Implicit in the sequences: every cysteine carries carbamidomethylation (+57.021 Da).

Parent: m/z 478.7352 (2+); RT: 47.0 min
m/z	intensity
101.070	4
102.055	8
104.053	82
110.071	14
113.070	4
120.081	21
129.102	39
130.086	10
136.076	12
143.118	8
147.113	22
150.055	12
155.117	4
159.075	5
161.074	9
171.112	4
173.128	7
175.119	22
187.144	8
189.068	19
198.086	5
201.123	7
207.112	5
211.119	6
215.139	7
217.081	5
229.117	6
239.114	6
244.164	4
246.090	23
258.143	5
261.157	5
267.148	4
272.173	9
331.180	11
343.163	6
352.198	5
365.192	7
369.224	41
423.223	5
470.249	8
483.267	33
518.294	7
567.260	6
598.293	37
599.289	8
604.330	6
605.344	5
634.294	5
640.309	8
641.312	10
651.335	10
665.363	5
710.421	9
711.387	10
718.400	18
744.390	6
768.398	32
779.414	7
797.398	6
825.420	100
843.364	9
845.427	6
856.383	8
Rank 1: MGGLDNPPR
Conf.: firm
Formula: C39H65N13O13S
Theoretical neutral mass: 955.4546 Da
Error: +1.4 ppm
Matched intensity: 52%
Backbone bonds with an ion: 8 of 8
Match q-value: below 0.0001
Observed mass: 955.456 Da
Order taken from the database: none
Peak assignments:
101.070	4	none
102.055	8	none
104.053	82	Imm-M
110.071	14	none
113.070	4	none
120.081	21	none
129.102	39	none
130.086	10	none
136.076	12	none
143.118	8	int. GL-28
147.113	22	none
150.055	12	none
155.117	4	none
159.075	5	none
161.074	9	a2
171.112	4	int. GL
173.128	7	none
175.119	22	y1
187.144	8	none
189.068	19	b2
198.086	5	none
201.123	7	int. LD-28
207.112	5	none
211.119	6	none
215.139	7	none
217.081	5	none
229.117	6	int. LD
239.114	6	none
244.164	4	none
246.090	23	b3
258.143	5	none
261.157	5	none
267.148	4	none
272.173	9	y2
331.180	11	none
343.163	6	int. LDN
352.198	5	y3-17
365.192	7	none
369.224	41	y3
423.223	5	none
470.249	8	none
483.267	33	y4
518.294	7	none
567.260	6	none
598.293	37	y5
599.289	8	none
604.330	6	none
605.344	5	none
634.294	5	none
640.309	8	none
641.312	10	none
651.335	10	none
665.363	5	none
710.421	9	none
711.387	10	none
718.400	18	none
744.390	6	none
768.398	32	y7
779.414	7	none
797.398	6	none
825.420	100	y8
843.364	9	none
845.427	6	none
856.383	8	none

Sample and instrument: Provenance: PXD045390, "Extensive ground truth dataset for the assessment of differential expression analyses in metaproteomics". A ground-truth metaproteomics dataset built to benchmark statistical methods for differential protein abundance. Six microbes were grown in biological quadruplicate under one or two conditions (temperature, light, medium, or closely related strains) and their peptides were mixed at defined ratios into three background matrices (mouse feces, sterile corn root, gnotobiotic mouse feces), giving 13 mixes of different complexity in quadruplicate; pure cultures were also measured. Digestion of the proteins employed trypsin. Fragment spectra were generated by HCD and measured on Orbitrap Exploris 480.